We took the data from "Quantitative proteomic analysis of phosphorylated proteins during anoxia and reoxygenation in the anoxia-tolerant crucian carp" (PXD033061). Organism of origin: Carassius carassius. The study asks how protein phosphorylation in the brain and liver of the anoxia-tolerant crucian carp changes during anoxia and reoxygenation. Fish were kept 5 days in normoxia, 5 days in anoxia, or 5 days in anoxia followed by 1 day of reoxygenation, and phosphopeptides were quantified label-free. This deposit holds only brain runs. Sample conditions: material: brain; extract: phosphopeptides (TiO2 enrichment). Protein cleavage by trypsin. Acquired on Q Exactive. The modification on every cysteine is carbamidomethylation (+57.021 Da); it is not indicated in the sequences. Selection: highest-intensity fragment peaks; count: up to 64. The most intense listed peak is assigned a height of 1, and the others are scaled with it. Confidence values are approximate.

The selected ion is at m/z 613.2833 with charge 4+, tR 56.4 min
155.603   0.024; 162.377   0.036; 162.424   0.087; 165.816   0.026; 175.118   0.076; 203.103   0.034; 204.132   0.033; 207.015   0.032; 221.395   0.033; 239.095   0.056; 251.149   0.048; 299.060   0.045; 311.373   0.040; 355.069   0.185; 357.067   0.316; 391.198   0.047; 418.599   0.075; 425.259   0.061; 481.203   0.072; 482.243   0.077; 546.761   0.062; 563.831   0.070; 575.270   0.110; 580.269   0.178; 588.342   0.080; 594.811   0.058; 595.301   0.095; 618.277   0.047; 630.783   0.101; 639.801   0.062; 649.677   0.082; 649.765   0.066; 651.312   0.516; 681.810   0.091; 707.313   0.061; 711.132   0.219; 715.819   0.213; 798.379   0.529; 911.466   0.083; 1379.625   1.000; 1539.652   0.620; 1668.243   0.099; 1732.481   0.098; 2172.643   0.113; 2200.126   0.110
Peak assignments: 175.118: y1, 251.149: IH internal, 425.259: y3, 481.203: b4, 575.270: y9(2+), 580.269: b5, 630.783: y10-18(2+), 639.801: y10(2+), 651.312: b6, 681.810: y11-17(2+), 798.379: b7, 911.466: b8, 1379.625: y11, 1539.652: y12
Assignment: DDIHVAFICTENTNHEEHIR 0.99
Chemical formula: C103H156N32O36S | Calculated monoisotopic mass: 2449.1081 Da | Intensity explained: 58% | Bond coverage: 10 of 19 | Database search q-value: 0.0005 | Precursor neutral mass: 2449.104 Da | Stretches of unproven order: D1-H4, N12-E17, H18-I19